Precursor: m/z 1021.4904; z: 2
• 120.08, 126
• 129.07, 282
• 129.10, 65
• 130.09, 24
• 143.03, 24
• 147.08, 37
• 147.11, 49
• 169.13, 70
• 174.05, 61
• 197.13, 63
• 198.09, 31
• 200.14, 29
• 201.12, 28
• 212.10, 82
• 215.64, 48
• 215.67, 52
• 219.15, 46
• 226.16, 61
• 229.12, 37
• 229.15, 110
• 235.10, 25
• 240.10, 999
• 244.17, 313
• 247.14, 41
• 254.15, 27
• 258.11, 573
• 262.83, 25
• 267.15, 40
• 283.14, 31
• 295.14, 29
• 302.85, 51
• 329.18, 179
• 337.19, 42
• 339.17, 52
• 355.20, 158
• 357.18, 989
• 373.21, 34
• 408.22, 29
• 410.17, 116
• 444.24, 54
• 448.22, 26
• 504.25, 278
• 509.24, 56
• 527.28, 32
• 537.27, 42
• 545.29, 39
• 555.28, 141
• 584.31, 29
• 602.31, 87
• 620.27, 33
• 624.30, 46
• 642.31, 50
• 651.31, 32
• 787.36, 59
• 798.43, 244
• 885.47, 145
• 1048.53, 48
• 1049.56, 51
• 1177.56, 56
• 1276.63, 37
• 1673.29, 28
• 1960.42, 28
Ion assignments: y1 (147.11), y2 (244.17), y3 (373.21), y4 (444.24), y5 (545.29), y6 (602.31), y8 (798.43), y9 (885.47), y10 (1048.53), y11 (1177.56), y12 (1276.63), b2 (258.11), b3 (357.18), b4 (504.25), b5 (651.31), y1-18 (129.10), y1-17 (130.09), y2-18 (226.16), y3-18 (355.20), y5-18 (527.28), y6-18 (584.31), b2-18 (240.10), b3-18 (339.17), a3 (329.18), internal PV-28 (169.13), internal PV (197.13), internal VE-28 (201.12), internal VF-28 (219.15), internal VE (229.12), internal VF (247.14), internal PVG (254.15), internal FF-28 (267.15), internal FF (295.14), internal FFD (410.17), internal PVGTAE (555.28), imm. F (120.08)
Likeliest peptide: [+42.0106]-SQVFFDVEYSPVGTAEPK (0.99)
Modified residues: acetylation on the N-terminus
Monoisotopic mass: 2040.9680 Da
Precursor error: -0.9 ppm
Share of listed intensity explained: 79%
Backbone bonds with an ion: 15 of 17
Protein match: Peptidyl-prolyl cis-trans isomerase (ALT_4497, A0AAN4TAQ7)
Observed mass: 2040.966 Da
Order taken from the database: S1-Q2, P11-V12

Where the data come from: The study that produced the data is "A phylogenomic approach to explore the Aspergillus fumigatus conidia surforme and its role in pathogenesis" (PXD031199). Recorded for this sample: material: conidial surface peptides (trypsin shaving); medium: potato dextrose agar. Proteins were cut into peptides with trypsin. MS instrument: Q Exactive HF.